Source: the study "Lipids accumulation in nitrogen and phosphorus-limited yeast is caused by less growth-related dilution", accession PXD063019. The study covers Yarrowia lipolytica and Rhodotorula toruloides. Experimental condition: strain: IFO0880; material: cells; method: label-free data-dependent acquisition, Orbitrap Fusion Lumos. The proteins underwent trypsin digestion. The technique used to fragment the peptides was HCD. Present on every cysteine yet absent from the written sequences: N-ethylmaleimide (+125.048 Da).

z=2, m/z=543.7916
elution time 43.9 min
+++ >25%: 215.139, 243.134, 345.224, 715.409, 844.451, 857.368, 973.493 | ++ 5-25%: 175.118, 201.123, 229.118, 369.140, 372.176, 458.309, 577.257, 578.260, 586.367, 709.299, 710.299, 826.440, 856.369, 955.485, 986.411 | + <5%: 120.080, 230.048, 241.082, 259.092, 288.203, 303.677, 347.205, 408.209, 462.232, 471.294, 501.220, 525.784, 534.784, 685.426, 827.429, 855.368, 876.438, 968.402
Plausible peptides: {"LEEEQLGLR": 0.99}
Modified residues: none; Formula: C46H79N13O17; Precursor mass error: -2.8 ppm; Intensity explained: 69%; Bonds covered: 8 of 8; Precursor neutral mass: 1085.569 Da
Interpreted peaks: 175.118 [y1] | 215.139 [a2] | 241.082 [internal EE-H2O] | 243.134 [b2] | 259.092 [internal EE] | 288.203 [y2] | 345.224 [y3] | 372.176 [b3] | 458.309 [y4] | 501.220 [b4] | 534.784 [p-H2O 2+] | 586.367 [y5] | 715.409 [y6] | 826.440 [y7-H2O] | 827.429 [y7-NH3] | 844.451 [y7] | 955.485 [y8-H2O] | 973.493 [y8]
Probably mixed in: VEFMDDATR (2+), giving 229.118 [b2] | 347.205 [y3] | 462.232 [y4] | 577.257 [y5] | 855.368 [y7]